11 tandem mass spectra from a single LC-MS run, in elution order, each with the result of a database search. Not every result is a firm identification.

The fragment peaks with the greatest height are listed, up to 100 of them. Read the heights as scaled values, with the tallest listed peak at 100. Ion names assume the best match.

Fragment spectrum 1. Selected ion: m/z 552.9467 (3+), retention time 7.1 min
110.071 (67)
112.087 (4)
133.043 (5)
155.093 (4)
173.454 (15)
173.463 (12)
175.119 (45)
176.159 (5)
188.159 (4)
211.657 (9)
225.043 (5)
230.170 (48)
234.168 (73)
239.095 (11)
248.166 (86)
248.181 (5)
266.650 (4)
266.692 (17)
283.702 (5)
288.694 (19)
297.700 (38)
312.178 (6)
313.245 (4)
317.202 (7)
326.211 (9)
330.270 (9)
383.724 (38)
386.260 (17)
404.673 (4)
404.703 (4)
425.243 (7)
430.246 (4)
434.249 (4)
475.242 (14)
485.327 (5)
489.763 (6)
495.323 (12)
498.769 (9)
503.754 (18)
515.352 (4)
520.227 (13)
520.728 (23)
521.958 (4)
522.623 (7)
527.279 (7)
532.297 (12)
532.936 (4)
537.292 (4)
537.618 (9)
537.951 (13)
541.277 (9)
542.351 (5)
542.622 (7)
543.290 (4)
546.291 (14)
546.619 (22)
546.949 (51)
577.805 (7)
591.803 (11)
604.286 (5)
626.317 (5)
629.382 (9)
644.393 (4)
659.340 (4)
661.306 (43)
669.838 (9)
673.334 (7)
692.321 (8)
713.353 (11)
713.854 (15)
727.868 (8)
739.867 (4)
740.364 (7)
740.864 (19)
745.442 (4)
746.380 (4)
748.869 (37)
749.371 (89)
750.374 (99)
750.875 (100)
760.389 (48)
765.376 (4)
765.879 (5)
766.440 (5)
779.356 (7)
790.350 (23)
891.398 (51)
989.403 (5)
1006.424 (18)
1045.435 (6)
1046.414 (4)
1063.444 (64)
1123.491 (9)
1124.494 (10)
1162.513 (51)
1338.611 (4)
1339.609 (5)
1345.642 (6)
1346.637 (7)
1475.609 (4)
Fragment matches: {"248.166": "b2(2+)", "110.071": "immonium H", "1063.444": "y9", "546.949": "prec-18(3+)", "891.398": "y7", "1162.513": "y10", "760.389": "y11(2+)", "230.170": "intact tag", "175.119": "y1", "661.306": "y5", "383.724": "b5(2+)", "297.700": "b3(2+)", "790.350": "y6", "288.694": "b3-18(2+)", "1006.424": "y8", "475.242": "y3", "495.323": "b2", "591.803": "b9(2+)", "326.211": "b4(2+)", "498.769": "b7(2+)", "629.382": "int(K[TMT6plex]VGD)", "425.243": "b6-18(2+)", "673.334": "b10(2+)", "527.279": "b8(2+)", "317.202": "b4-18(2+)", "312.178": "y2", "489.763": "b7-18(2+)", "1045.435": "y9-18", "989.403": "y8-17", "604.286": "y4", "766.440": "b5", "1046.414": "y9-17", "434.249": "b6(2+)", "112.087": "immonium R-17"}
Possible sequences:
  HK[TMT6plex]VGDTEGEYHR (prob. 99%)
Calculated monoisotopic mass: 1655.8219 Da
Mass error: -2.2 ppm
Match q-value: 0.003

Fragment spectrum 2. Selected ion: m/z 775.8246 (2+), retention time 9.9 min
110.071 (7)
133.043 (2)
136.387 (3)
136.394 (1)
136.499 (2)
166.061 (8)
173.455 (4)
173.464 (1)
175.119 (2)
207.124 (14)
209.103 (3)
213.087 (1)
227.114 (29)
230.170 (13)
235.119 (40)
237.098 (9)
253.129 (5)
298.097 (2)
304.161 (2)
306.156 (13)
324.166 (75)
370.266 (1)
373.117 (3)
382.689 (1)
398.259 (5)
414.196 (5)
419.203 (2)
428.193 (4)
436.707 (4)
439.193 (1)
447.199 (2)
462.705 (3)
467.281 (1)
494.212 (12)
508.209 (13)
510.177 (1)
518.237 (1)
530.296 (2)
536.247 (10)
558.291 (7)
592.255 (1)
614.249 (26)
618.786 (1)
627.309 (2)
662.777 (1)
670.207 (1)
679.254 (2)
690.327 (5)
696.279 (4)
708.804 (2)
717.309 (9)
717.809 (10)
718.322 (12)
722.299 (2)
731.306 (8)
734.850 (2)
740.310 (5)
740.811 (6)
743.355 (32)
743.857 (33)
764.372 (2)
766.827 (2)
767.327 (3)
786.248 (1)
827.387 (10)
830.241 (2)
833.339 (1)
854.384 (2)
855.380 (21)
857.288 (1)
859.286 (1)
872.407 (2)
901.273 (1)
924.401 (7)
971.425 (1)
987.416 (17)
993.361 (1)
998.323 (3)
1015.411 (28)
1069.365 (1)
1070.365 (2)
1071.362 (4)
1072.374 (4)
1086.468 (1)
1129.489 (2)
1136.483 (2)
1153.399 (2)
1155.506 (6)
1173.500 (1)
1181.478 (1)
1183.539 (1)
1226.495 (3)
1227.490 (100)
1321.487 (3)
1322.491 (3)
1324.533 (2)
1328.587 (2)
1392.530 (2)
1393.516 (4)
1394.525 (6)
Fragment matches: {"1227.490": "b8", "324.166": "y3", "235.119": "int(PH)", "227.114": "y2", "1015.411": "b6", "614.249": "b8(2+)", "855.380": "b5", "987.416": "a6", "207.124": "int(PH-28)", "230.170": "intact tag", "306.156": "y3-18", "508.209": "b6(2+)", "718.322": "b4", "827.387": "a5", "536.247": "y5", "731.306": "b10(2+)", "558.291": "b3", "110.071": "immonium H", "398.259": "b2", "690.327": "a4", "428.193": "b5(2+)", "696.279": "y6", "373.117": "int(C[Carbamidomethyl]PD)", "767.327": "prec-18(2+) iso1", "209.103": "y2-18", "447.199": "int(PDPH)", "722.299": "b10-18(2+)", "133.043": "immonium C(cam)", "766.827": "prec-18(2+)", "298.097": "int(C[Carbamidomethyl]H)", "1324.533": "b9", "1153.399": "y9", "530.296": "a3", "662.777": "b9(2+)", "510.177": "int(HC[Carbamidomethyl]PD)", "833.339": "y7", "370.266": "a2", "213.087": "int(PD)", "439.193": "y4", "518.237": "y5-18", "993.361": "y8"}
Possible sequences:
  [TMT6plex]-PAC[Carbamidomethyl]C[Carbamidomethyl]HC[Carbamidomethyl]PDPHA (prob. 90%)
Calculated monoisotopic mass: 1549.6427 Da
Mass error: -5.2 ppm
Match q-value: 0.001

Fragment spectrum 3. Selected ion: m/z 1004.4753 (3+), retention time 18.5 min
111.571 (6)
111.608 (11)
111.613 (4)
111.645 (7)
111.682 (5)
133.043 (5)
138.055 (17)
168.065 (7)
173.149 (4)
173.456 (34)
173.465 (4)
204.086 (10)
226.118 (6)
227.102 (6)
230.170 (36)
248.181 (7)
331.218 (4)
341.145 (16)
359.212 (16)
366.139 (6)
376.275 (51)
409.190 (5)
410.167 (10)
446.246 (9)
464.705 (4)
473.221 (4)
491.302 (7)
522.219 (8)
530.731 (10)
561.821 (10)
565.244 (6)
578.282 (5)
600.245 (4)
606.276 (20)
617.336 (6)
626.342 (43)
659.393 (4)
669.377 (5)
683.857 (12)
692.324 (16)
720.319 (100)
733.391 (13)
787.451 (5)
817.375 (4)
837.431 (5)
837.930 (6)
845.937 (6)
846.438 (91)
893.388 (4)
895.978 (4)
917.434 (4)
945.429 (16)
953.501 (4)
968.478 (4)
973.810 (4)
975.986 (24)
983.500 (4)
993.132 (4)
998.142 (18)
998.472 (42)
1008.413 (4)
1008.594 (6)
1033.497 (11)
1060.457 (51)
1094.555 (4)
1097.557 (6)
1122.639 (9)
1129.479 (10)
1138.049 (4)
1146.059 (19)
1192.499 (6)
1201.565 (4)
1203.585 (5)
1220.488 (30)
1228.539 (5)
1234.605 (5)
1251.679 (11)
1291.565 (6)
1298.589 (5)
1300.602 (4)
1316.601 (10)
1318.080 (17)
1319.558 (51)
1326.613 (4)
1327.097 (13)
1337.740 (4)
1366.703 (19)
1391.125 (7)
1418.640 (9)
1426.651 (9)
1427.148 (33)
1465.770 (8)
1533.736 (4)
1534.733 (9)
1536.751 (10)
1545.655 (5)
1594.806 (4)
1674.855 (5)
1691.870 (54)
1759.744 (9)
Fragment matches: {"720.319": "b4", "846.438": "y10(2+)", "1691.870": "y10", "376.275": "y1", "1060.457": "b7", "1319.558": "b9", "626.342": "y6(2+)", "998.472": "prec-17(3+)", "230.170": "intact tag", "1220.488": "b8", "975.986": "y12(2+)", "606.276": "b3", "1146.059": "y15(2+)", "1366.703": "y7", "998.142": "prec-18(3+)", "1318.080": "b18(2+)", "359.212": "b1", "341.145": "int(PQD)", "945.429": "b6", "692.324": "a4", "733.391": "y8(2+)", "683.857": "y7(2+)", "1251.679": "y6", "1033.497": "y13(2+)", "561.821": "y5(2+)", "1759.744": "b13", "1122.639": "y5", "446.246": "b2", "1465.770": "y8", "491.302": "y2", "226.118": "int(PQ)", "1192.499": "a8", "837.930": "y10-17(2+)", "1291.565": "a9", "1008.594": "y4", "617.336": "y6-18(2+)", "227.102": "int(PE)", "1545.655": "b11", "133.043": "immonium C(cam)", "1674.855": "y10-17", "578.282": "a3", "837.431": "y10-18(2+)", "600.245": "int(PQDC[Carbamidomethyl]V)", "1326.613": "y18(2+)", "1594.806": "y9", "331.218": "a1", "917.434": "a6", "895.978": "y11(2+)", "817.375": "b5"}
Possible sequences:
  [TMT6plex]-ESC[Carbamidomethyl]NPQDC[Carbamidomethyl]VPEVDENC[Carbamidomethyl]K[TMT6plex]DK[TMT6plex] at M+1 (prob. 99%)
Calculated monoisotopic mass: 3009.4087 Da
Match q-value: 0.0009

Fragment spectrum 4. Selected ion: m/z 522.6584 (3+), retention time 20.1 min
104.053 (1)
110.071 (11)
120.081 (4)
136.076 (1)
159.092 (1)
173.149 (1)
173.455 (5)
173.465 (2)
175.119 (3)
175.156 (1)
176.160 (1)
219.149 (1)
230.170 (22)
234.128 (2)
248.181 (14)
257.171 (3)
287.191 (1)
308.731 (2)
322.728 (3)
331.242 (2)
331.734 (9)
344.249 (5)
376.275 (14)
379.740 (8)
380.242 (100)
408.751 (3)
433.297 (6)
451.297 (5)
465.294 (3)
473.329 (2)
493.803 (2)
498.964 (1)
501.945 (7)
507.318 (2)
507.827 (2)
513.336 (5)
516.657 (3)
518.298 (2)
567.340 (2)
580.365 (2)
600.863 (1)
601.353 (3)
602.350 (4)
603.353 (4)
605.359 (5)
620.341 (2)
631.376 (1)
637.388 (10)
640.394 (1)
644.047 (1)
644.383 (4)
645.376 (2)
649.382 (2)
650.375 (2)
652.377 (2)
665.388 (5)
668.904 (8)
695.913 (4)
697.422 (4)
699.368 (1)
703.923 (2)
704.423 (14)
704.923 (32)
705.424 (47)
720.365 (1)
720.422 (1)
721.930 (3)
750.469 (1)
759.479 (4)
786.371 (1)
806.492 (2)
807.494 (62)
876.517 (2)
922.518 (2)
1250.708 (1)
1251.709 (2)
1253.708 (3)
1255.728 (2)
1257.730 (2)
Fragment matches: {"380.242": "b3(2+)", "807.494": "y6", "230.170": "intact tag", "376.275": "y1", "637.388": "y4", "433.297": "y2", "120.081": "immonium F", "759.479": "b3", "465.294": "b5(2+)", "516.657": "prec-18(3+)", "408.751": "b4(2+)", "322.728": "b2(2+)", "493.803": "b6(2+)", "580.365": "y3", "922.518": "y7", "567.340": "b7(2+)", "750.469": "y5", "640.394": "y8(2+)", "287.191": "b1"}
Possible sequences:
  [TMT6plex]-GK[TMT6plex]N[Deamidated]GIGFGK[TMT6plex] (prob. 99%)
Calculated monoisotopic mass: 1564.9546 Da
Mass error: -0.8 ppm
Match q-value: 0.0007

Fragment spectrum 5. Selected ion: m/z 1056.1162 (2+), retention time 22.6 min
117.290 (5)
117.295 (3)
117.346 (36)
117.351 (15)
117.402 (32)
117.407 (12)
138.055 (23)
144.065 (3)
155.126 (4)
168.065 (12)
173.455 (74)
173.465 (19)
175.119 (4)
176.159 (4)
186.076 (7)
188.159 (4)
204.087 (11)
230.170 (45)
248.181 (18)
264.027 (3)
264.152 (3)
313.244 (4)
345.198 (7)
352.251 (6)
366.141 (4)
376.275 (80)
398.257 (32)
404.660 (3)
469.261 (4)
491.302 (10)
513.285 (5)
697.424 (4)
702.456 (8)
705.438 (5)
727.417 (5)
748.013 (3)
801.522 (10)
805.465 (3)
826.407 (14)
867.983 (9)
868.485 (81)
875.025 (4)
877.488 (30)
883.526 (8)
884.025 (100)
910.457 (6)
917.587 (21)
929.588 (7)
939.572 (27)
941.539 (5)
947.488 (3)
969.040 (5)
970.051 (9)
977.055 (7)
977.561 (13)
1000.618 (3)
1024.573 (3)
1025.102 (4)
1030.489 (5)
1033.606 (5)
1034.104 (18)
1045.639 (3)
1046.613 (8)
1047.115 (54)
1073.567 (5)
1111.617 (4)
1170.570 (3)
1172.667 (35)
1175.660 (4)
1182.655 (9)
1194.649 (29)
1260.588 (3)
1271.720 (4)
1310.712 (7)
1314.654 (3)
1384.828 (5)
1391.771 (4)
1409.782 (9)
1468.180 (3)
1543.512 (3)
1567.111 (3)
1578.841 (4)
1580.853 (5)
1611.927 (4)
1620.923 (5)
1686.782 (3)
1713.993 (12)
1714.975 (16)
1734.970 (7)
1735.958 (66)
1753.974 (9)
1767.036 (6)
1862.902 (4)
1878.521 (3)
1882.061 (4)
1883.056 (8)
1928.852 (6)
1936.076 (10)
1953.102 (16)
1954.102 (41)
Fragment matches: {"884.025": "y12(2+)", "868.485": "b12(2+)", "376.275": "y1", "1735.958": "b12", "1047.115": "prec-18(2+)", "230.170": "intact tag", "1172.667": "b7", "939.572": "y6", "801.522": "b3", "1409.782": "y11", "1182.655": "y9", "702.456": "b2", "1310.712": "y10", "929.588": "b4", "345.198": "b1", "1767.036": "y12", "727.417": "y4", "513.285": "y2", "1384.828": "b9", "1391.771": "y11-18", "1111.617": "y8", "875.025": "y12-18(2+)", "1000.618": "b5"}
Possible sequences:
  [TMT6plex]-DK[TMT6plex]VQAGDVITIDK[TMT6plex] with a sodium ion in place of a proton (+21.982 Da) (unlocalised) (prob. 90%)

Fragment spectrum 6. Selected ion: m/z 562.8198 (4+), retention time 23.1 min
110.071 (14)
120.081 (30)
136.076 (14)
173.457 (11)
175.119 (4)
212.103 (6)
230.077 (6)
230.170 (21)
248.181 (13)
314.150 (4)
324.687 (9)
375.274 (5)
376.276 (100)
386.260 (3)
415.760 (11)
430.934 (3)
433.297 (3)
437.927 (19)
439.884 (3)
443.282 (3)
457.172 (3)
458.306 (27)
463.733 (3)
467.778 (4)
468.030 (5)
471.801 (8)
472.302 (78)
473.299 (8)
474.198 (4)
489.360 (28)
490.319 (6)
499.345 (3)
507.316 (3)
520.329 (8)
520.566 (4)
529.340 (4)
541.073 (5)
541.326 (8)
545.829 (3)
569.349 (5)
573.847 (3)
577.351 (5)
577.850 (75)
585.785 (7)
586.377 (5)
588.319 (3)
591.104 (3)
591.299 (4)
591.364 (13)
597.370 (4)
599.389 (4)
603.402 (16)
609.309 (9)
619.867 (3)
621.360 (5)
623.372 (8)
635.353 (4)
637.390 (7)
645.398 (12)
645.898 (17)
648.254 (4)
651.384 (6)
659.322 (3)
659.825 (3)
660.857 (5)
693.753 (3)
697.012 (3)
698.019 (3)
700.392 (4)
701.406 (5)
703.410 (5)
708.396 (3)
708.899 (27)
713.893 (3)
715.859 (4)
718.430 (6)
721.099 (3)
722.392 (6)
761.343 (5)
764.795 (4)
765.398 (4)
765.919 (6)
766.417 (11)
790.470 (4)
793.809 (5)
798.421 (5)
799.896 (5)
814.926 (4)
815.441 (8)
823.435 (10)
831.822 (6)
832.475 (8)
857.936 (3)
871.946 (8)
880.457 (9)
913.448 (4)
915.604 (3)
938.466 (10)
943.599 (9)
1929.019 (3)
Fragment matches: {"376.276": "y1", "472.302": "b5(2+)", "577.850": "b7(2+)", "120.081": "immonium F", "489.360": "y2", "708.899": "b9(2+)", "230.170": "intact tag", "603.402": "y3", "415.760": "b4(2+)", "823.435": "b11(2+)", "880.457": "b12(2+)", "943.599": "b5", "871.946": "b12-17(2+)", "815.441": "y5-17", "832.475": "y5", "212.103": "int(PN)", "651.384": "b8(2+)", "718.430": "y4", "765.919": "b10(2+)", "230.077": "int(DN)", "701.406": "y4-17", "586.377": "y3-17", "474.198": "int(PNFD)", "814.926": "b11-17(2+)", "915.604": "a5"}
Possible sequences:
  [TMT6plex]-K[TMT6plex]GEGLPNFDNN[Deamidated]NIK[TMT6plex] (prob. 99%)
Calculated monoisotopic mass: 2247.2468 Da
Mass error: +1.5 ppm
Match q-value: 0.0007

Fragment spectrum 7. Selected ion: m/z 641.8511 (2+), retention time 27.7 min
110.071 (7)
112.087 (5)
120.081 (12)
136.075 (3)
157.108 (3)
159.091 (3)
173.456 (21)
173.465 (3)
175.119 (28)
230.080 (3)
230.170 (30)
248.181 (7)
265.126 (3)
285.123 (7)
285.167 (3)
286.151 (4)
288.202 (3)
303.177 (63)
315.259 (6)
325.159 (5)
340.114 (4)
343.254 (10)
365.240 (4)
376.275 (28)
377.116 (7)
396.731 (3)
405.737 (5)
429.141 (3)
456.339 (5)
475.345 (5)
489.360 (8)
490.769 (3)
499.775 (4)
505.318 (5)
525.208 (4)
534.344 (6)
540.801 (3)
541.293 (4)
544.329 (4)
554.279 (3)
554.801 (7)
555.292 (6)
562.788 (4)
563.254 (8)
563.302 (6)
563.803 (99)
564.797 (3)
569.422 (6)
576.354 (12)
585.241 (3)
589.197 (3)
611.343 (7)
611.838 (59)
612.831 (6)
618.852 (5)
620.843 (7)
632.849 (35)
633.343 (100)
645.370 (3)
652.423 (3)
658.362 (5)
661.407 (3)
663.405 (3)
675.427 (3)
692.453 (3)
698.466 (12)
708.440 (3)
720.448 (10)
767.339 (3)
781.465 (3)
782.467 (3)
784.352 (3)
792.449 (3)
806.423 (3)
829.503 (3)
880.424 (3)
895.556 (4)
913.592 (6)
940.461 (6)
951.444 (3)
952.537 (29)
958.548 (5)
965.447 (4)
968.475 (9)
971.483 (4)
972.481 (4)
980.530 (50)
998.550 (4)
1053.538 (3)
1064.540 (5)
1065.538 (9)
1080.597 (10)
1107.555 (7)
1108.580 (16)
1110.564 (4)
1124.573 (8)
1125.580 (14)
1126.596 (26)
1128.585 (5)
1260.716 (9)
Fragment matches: no ion series assigned
Possible sequences: unidentified

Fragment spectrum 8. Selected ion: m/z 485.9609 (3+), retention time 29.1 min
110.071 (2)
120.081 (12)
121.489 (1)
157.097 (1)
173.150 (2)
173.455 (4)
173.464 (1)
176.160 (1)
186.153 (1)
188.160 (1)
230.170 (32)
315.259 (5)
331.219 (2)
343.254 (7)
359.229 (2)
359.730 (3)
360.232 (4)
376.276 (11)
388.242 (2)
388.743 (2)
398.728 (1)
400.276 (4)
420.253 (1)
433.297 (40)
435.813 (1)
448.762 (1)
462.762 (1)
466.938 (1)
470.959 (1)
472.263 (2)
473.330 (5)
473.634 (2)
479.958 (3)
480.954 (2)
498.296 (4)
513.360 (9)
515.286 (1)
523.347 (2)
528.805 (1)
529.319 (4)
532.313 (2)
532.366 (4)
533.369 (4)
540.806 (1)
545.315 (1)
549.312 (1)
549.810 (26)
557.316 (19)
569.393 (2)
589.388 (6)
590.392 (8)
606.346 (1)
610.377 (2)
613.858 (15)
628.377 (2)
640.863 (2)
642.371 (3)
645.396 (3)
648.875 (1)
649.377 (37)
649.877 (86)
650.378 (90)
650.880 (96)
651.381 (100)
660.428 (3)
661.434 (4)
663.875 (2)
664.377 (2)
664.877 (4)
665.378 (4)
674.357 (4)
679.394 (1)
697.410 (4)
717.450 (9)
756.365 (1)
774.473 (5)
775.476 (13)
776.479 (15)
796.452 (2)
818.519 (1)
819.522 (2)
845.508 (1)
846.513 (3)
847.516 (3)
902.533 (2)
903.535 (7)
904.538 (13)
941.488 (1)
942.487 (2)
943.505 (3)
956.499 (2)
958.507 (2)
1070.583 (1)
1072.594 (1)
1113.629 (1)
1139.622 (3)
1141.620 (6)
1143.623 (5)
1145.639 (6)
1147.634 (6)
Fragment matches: no ion series assigned
Possible sequences: unknown

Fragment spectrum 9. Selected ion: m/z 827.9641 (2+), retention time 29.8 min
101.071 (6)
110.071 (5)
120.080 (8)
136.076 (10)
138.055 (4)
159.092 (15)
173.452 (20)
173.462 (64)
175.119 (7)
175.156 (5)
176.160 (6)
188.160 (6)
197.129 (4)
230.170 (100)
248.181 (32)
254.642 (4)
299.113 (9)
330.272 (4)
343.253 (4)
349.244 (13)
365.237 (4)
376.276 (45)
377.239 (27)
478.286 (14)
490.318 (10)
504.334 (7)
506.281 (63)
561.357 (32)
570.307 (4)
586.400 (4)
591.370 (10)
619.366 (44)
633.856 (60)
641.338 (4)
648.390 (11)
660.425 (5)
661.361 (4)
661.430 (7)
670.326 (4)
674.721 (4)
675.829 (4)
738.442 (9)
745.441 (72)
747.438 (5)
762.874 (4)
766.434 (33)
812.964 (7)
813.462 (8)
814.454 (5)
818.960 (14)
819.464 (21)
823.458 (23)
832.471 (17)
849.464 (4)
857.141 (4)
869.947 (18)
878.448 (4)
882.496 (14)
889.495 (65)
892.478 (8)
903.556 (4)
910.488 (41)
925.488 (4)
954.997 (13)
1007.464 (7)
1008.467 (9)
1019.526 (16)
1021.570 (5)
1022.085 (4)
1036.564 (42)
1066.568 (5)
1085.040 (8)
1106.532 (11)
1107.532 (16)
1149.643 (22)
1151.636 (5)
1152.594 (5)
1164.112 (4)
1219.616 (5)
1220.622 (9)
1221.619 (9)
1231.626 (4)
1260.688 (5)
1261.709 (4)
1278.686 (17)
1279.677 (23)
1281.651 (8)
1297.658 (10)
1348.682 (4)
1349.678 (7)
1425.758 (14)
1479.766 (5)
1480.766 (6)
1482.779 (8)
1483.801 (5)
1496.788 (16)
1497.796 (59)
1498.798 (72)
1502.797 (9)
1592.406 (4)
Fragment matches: {"230.170": "intact tag", "745.441": "y5", "889.495": "y7", "506.281": "b2", "376.276": "y1", "619.366": "b3", "1036.564": "y8", "910.488": "b6", "766.434": "b4", "561.357": "y3", "377.239": "b1", "823.458": "b5", "1149.643": "y9", "819.464": "prec-18(2+) iso1", "1278.686": "y10", "832.471": "y6", "818.960": "prec-18(2+)", "478.286": "a2", "882.496": "a6", "349.244": "a1", "648.390": "y4", "591.370": "a3", "738.442": "a4", "120.080": "immonium F", "892.478": "b6-18", "504.334": "y2", "101.071": "immonium Q", "1260.688": "y10-18"}
Possible sequences:
  [TMT6plex]-FQ[Deamidated]LFGSPSGQK[TMT6plex] (prob. 99%)
Calculated monoisotopic mass: 1653.9132 Da
Mass error: +0.3 ppm
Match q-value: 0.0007

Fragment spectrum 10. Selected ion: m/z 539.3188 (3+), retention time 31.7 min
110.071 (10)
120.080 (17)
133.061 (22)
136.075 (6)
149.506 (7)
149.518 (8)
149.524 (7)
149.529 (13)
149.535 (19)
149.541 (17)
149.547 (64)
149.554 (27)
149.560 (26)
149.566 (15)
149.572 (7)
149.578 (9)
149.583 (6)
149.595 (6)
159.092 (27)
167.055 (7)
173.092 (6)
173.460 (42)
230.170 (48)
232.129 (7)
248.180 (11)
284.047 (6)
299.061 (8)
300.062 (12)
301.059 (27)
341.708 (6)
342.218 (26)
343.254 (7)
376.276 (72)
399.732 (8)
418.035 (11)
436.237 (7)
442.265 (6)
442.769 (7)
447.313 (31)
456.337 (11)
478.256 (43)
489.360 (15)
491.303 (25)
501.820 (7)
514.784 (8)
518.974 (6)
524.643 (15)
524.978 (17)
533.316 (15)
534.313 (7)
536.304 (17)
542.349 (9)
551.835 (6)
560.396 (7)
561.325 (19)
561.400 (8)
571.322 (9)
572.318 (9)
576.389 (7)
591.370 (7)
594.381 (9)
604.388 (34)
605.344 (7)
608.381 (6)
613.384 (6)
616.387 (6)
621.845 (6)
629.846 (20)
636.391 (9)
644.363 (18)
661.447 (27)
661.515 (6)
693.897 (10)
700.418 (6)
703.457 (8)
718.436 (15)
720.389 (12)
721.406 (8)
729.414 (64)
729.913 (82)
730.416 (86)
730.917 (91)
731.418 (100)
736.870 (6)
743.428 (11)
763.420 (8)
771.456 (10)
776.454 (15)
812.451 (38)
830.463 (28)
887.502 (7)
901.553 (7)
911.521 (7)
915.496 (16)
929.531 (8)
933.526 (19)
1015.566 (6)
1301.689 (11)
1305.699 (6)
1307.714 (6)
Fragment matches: {"376.276": "y1", "230.170": "intact tag", "447.313": "y2", "661.447": "y4", "120.080": "immonium F", "533.316": "prec-18(3+)", "399.732": "y5(2+)", "560.396": "y3"}
Possible sequences:
  [TMT6plex]-TNFLIDTIAK[TMT6plex] with a sodium ion in place of a proton (+21.982 Da) (unlocalised) (prob. 40%)
  something unlisted (prob. 60%)

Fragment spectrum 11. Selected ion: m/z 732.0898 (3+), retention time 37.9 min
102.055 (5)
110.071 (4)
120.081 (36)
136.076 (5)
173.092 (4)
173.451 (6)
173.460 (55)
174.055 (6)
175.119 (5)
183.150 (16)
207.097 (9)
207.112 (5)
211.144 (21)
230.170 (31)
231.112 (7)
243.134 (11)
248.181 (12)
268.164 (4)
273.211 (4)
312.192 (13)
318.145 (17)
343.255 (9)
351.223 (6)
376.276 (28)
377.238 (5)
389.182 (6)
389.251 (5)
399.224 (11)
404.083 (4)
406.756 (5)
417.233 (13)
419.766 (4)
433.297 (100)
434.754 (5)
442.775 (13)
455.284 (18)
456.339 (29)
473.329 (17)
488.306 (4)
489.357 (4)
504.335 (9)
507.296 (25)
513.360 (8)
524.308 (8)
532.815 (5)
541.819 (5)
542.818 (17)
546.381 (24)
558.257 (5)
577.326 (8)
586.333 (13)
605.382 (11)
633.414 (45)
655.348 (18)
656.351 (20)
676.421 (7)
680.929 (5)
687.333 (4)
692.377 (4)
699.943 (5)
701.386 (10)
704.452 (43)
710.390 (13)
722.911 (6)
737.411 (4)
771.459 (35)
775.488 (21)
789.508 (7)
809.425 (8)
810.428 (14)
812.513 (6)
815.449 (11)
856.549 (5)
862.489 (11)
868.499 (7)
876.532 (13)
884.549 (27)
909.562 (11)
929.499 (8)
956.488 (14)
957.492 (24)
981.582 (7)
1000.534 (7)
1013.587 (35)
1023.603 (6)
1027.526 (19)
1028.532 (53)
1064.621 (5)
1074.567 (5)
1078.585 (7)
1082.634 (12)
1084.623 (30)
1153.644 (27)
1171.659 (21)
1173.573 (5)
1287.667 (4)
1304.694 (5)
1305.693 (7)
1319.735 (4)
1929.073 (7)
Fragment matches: {"433.297": "y2", "633.414": "y4", "704.452": "y5", "120.081": "immonium F", "771.459": "b4", "1013.587": "b6", "230.170": "intact tag", "1084.623": "b7", "456.339": "b2", "376.276": "y1", "1153.644": "b8-18", "884.549": "b5", "546.381": "y3", "775.488": "y6", "1171.659": "b8", "876.532": "y7", "343.255": "b1", "1023.603": "y8", "558.257": "int(PW[Dioxidation]LE)", "102.055": "immonium E", "856.549": "a5"}
Possible sequences:
  [TMT6plex]-LLPW[Dioxidation]LEASFTAASLGK[TMT6plex] (prob. 90%)
Calculated monoisotopic mass: 2193.2451 Da
Mass error: +1.1 ppm
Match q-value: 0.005

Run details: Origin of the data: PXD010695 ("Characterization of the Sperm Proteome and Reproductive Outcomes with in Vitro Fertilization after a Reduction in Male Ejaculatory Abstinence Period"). The sample is from Homo sapiens. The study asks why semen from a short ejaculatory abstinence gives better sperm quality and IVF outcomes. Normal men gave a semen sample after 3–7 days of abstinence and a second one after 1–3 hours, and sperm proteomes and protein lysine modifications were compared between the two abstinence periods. Recorded for this sample: material: sperm from semen; clinical group: normal. The digesting enzyme was trypsin. Mass spectrometer: Orbitrap Fusion. Fragmentation method: HCD.